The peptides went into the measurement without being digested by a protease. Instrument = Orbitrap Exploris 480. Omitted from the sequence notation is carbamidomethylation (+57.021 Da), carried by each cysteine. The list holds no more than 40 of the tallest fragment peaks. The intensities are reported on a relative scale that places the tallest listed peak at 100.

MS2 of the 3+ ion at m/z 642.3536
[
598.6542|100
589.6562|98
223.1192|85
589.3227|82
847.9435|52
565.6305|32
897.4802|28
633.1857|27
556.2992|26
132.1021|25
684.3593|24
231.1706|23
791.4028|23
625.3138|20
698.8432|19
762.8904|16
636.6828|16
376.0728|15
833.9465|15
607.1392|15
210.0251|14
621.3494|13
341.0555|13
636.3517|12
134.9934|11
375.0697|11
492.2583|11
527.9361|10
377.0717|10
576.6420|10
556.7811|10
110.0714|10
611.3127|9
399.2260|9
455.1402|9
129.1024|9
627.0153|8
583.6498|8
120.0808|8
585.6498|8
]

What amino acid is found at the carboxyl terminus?
Leucine or isoleucine, L/I.

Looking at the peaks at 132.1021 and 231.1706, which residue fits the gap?
The residue mass of valine (V) is 99.0684, which matches the gap of 99.0685.

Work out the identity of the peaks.
b14++ at 847.9435, b15++ at 897.4802, y10-NH3++ at 556.2992, y1+ at 132.1021, b5+ at 684.3593, y2+ at 231.1706, b13++ at 791.4028, b10++ at 625.3138, b11++ at 698.8432, b12++ at 762.8904, parent-NH3+++ at 636.6828, y11++ at 621.3494, parent-H2O+++ at 636.3517, b8++ at 492.2583, b9++ at 556.7811, Imm-H at 110.0714, b6++ at 399.2260, Imm-F at 120.0808

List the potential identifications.
HRFKDLGEEHFKGLVL (99%)

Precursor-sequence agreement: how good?
The calculated value is m/z 642.3512, and the resulting error is +3.7 ppm.

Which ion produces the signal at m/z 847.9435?
Peak m/z 847.9435 -> b14++: the first 14 residues (HRFKDLGEEHFKGL), charge 2+.